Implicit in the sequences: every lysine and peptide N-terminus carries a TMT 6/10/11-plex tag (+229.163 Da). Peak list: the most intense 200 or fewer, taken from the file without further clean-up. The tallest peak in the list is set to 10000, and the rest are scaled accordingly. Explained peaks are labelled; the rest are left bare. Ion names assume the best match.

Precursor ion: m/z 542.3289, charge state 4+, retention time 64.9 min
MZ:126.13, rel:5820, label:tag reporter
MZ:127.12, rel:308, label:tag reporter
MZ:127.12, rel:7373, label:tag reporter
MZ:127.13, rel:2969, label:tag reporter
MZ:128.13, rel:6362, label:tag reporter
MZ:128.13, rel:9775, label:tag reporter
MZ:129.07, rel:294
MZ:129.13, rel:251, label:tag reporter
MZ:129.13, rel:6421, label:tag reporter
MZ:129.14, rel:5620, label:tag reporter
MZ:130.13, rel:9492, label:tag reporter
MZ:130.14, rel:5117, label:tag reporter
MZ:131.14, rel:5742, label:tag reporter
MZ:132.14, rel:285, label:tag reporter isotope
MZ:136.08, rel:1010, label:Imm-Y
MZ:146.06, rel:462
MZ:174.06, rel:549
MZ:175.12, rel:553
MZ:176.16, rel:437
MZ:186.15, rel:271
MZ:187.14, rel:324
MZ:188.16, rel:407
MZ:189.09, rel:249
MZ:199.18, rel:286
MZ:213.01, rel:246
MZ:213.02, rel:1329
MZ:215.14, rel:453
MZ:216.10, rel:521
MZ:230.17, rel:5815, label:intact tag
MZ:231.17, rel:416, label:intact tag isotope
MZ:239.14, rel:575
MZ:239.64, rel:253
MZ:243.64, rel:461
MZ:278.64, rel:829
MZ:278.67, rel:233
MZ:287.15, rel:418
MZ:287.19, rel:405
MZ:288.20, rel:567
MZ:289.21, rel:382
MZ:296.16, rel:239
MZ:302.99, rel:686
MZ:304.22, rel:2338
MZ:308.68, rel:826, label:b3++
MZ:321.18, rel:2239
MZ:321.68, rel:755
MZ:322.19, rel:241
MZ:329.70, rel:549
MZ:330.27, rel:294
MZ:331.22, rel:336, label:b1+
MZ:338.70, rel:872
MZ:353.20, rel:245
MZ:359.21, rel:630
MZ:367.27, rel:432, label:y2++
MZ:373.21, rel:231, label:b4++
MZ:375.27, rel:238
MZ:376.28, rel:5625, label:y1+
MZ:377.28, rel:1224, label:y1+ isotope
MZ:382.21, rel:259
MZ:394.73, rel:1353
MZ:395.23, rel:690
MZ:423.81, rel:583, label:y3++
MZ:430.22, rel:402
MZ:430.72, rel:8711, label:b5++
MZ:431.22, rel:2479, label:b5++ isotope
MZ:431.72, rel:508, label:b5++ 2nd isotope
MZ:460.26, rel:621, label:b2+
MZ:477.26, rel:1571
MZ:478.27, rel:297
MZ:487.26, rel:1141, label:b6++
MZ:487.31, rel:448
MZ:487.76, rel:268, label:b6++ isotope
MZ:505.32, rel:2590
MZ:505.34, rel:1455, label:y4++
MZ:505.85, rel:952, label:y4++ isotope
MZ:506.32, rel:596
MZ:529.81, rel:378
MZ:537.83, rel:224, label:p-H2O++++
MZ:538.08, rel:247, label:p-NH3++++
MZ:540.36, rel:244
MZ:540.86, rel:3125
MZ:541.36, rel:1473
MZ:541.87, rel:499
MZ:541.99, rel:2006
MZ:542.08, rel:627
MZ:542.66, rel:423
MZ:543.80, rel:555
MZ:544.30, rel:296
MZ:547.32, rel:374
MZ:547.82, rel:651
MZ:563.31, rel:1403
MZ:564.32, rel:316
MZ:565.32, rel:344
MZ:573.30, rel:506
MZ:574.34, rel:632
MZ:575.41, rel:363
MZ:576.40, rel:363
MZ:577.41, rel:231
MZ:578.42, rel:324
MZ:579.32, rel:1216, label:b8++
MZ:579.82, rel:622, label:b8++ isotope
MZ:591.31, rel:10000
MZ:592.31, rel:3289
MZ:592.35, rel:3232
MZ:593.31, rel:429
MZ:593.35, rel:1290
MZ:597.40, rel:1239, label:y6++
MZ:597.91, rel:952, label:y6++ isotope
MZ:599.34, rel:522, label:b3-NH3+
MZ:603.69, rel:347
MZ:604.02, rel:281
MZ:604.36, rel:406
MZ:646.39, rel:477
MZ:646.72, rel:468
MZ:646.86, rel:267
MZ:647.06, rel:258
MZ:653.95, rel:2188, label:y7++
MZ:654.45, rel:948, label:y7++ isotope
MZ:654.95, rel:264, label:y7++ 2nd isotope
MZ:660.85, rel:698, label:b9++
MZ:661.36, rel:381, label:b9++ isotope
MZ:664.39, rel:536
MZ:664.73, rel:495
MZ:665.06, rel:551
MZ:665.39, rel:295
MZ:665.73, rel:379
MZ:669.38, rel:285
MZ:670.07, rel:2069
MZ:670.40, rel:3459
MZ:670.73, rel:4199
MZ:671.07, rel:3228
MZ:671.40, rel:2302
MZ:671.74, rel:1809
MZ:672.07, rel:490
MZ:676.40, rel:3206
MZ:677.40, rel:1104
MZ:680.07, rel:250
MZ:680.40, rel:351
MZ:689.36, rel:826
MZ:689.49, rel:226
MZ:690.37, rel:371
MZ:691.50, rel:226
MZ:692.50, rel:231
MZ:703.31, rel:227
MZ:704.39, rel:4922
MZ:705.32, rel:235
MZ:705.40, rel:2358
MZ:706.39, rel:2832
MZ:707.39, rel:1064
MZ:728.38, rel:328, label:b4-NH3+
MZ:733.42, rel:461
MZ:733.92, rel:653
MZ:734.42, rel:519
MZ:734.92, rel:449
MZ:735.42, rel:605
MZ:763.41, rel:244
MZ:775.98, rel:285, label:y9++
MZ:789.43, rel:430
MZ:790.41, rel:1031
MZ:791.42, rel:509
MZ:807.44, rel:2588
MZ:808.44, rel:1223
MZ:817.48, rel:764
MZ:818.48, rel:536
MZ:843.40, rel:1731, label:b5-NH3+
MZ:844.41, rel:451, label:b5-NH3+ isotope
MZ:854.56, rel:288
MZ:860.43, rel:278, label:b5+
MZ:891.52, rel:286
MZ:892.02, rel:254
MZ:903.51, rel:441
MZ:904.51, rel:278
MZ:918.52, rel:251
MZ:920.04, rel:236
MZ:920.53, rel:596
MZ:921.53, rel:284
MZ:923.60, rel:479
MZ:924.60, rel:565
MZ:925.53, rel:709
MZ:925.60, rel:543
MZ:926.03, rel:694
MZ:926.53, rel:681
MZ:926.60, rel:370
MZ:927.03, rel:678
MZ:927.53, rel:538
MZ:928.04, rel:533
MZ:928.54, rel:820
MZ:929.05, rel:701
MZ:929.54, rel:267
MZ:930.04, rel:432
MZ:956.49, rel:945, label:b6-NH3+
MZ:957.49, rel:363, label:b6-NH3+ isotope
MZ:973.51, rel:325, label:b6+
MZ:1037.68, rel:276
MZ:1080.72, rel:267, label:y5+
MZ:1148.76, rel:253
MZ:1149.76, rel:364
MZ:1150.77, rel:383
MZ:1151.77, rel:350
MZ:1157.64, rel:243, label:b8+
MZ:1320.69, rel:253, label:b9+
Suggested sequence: TEREDLIAYLKK, high
Precursor error: -7.5 ppm
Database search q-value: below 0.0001
Protein match: Cytochrome c (CYCS, P00004)
Taxon: Equus caballus
Order not shown by the fragments: none

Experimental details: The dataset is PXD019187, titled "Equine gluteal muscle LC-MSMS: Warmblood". Taxon: Equus caballus. Sample details: strain: Warmblood; material: gluteus medius muscle; mixed groups: myofibrillar myopathy and control horses in one TMT10 set; extract: RIPA buffer protein extract, tryptic peptides. The peptides result from digestion with trypsin. The instrument in this experiment was Q Exactive HF.